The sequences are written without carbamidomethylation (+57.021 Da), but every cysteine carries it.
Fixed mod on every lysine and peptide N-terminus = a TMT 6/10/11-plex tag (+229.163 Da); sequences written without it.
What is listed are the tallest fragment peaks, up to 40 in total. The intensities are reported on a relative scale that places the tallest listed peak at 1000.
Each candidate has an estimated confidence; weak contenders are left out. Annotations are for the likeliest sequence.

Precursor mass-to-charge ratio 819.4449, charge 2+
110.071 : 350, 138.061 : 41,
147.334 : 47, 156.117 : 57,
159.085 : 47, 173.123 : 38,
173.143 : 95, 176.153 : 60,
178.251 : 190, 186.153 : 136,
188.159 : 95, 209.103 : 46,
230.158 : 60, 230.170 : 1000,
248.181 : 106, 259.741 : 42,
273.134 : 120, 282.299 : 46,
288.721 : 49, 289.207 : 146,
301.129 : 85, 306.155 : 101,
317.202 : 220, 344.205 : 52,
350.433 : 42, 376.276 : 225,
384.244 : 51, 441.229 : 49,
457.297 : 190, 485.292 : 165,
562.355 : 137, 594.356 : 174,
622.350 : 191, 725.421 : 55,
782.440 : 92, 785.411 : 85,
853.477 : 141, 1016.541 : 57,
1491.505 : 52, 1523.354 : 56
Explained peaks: imm. H at 110.07, internal-AH at 209.10, intact tag at 230.17, internal-HY-CO at 273.13, a1 at 289.21, internal-HY at 301.13, internal-PAH at 306.16, b1 at 317.20, y1 at 376.28, a3 at 457.30, b3 at 485.29, y2 at 562.36, a4 at 594.36, b4 at 622.35, y3 at 725.42, y4 at 782.44, b5 at 785.41, y5 at 853.48, y6 at 1016.54
Proposed peptide: SPAHYAGYWK, 0.99
Mods: only the fixed ones; Chemical formula: C73[13C]8H114N16[15N]2O18; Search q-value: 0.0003; From protein: Enoyl-CoA delta isomerase 1, mitochondrial (ECI1, P42126); Protein positions: 117-126; Organism: Homo sapiens; Residues whose order the peaks leave open: P2-A3

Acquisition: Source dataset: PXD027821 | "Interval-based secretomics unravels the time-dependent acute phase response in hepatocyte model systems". Sample species: Homo sapiens. Experimental condition: material: secretome (cell culture supernatant). The digest was prepared with trypsin. The mass spectrometer used for acquisition was Q Exactive.